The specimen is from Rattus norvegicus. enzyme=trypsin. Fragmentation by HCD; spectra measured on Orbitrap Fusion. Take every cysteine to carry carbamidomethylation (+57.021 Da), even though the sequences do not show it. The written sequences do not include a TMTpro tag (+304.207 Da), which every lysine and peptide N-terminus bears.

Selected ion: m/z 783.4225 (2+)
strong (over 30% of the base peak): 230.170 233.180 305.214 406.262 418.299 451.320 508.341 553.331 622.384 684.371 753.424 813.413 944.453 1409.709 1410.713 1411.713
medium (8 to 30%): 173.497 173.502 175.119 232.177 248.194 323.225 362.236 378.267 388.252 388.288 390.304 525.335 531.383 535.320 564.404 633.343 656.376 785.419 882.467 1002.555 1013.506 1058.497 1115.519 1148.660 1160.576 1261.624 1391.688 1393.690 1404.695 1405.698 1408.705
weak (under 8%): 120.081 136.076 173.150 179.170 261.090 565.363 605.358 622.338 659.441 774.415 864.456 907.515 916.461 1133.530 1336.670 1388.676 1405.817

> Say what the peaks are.
451.320 [y_1]; 508.341 [y_2]; 622.384 [y_3]; 753.424 [y_4]; 882.467 [y_5]; 1013.506 [y_6]; 1160.576 [y_7]; 406.262 [b_1]; 553.331 [b_2]; 684.371 [b_3]; 813.413 [b_4]; 944.453 [b_5]; 1058.497 [b_6]; 1115.519 [b_7]; 605.358 [y_3-NH3]; 864.456 [y_5-H2O]; 535.320 [b_2-H2O]; 378.267 [a_1]; 525.335 [a_2]; 656.376 [a_3]; 785.419 [a_4]; 916.461 [a_5]; 774.415 [prec-H2O^2]; 261.090 [internal ME]; 120.081 [immonium F]; 305.214 [tag ion]

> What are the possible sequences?
TFMEMNGK (99%)

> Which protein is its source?
Serine/threonine-protein phosphatase 2A 56 kDa regulatory subunit beta isoform (Ppp2r5b, Q80W83), residues 427 to 434.

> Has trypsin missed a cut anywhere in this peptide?
None were missed.